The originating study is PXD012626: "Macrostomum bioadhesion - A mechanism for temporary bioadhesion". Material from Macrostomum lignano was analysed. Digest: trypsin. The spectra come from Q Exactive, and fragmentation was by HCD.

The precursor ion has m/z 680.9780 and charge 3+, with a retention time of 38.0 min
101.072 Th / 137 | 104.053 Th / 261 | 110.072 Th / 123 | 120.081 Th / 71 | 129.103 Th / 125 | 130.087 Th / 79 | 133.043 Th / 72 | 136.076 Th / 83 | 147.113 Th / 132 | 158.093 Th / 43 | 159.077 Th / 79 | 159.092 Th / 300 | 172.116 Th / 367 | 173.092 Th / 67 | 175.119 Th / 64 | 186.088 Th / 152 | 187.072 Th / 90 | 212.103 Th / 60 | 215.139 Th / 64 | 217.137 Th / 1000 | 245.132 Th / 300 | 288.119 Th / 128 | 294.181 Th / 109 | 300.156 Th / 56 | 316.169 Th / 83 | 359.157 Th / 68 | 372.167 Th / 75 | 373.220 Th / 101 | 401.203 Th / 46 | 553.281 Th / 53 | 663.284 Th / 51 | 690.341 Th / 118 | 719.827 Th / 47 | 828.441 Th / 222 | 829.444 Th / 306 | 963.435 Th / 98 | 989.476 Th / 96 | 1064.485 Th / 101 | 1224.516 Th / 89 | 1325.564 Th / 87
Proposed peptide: MLATGELTC[Carbamidomethyl]TGTDHC[Carbamidomethyl]VFK [secure]
PTMs: carbamidomethylation on C9 and carbamidomethylation on C15; Molecular formula: C85H137N23O29S3; Monoisotopic mass: 2039.9115 Da; Error: +0.3 ppm; Share of listed intensity explained: 64%; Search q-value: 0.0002; Neutral mass: 2039.912 Da
Fragment assignments: 147.113 (y1); 294.181 (y2); 553.281 (y4); 690.341 (y5); 963.435 (y8); 1064.485 (y9); 1224.516 (y10); 1325.564 (y11); 663.284 (y11^2); 719.827 (y12^2); 245.132 (b2); 316.169 (b3); 129.103 (y1-18); 130.087 (y1-17); 217.137 (a2); 159.077 (TG internal); 173.092 (AT internal); 187.072 (GE internal); 215.139 (LT internal); 288.119 (TGE internal); 300.156 (GEL internal); 359.157 (ATGE internal); 401.203 (TGEL internal); 104.053 (Imm-M); 110.072 (Imm-H); 120.081 (Imm-F); 133.043 (Imm-C(cam))